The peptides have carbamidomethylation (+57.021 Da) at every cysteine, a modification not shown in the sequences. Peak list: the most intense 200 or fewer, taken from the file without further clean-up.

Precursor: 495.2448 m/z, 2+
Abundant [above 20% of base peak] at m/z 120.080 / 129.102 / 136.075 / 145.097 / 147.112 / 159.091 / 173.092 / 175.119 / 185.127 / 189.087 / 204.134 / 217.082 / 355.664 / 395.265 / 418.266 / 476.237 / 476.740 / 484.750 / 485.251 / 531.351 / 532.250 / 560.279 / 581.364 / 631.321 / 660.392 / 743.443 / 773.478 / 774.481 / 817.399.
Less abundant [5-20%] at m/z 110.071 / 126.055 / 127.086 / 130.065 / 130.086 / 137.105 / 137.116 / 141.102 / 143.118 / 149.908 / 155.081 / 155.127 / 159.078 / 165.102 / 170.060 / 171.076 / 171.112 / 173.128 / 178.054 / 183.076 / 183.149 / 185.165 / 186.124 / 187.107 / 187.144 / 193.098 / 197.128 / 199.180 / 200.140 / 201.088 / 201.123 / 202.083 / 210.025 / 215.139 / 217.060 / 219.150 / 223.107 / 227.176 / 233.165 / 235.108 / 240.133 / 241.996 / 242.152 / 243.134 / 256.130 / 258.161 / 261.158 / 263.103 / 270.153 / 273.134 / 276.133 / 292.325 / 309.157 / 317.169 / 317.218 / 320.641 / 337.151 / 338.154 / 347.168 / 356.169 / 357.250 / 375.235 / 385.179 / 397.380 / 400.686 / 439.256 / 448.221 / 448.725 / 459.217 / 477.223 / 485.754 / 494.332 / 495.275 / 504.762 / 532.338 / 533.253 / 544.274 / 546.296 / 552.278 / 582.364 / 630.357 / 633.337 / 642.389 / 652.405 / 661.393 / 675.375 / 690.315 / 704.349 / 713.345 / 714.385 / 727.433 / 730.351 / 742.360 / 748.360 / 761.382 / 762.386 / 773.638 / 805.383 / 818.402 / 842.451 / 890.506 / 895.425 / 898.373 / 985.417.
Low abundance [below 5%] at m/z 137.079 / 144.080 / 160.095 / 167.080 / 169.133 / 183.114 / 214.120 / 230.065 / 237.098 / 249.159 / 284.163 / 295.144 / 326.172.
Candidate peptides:
* TAWVFDDK[Label:13C(6)15N(2)]	90%
Modified residues: a heavy SILAC label on K8
Formula: C40[13C]6H64N8[15N]2O14
Monoisotopic mass: 988.4745 Da
Matched intensity: 18%
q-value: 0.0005
Source protein: Eukaryotic translation initiation factor 2 subunit 1 (EIF2S1, P05198)
Residues: 134-141
Ions assigned:
- imm(F), 120.08
- y1-H2O, 137.12
- a2, 145.10
- b2-H2O, 155.08
- y1, 155.13
- imm(W), 159.09
- imm(W)+i, 160.10
- b2, 173.09
- y2, 270.15
- y3, 385.18
- y6-NH3²⁺, 400.69
- y4, 532.25
- y4+i, 533.25
- y5, 631.32
- y6, 817.40
- y6+i, 818.40

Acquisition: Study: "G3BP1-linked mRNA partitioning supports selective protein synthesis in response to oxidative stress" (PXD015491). The material is from Homo sapiens. SILAC (13C6-Arg, D4-Lys); APEX-G3BP1 or empty-vector APEX biotin-tyramide/H2O2 proximity labelling; streptavidin bead pull-down; light and heavy pull-downs mixed; Orbitrap Fusion Lumos LC-MS/MS. Conditions of this sample: strain: PC-3; material: cells; extract: streptavidin pull-down of APEX-biotinylated proteins; silac mix: light empty-vector APEX control and heavy APEX-G3BP1. Proteolysis was carried out with trypsin. Precursors were fragmented using HCD; instrument: Orbitrap Fusion Lumos.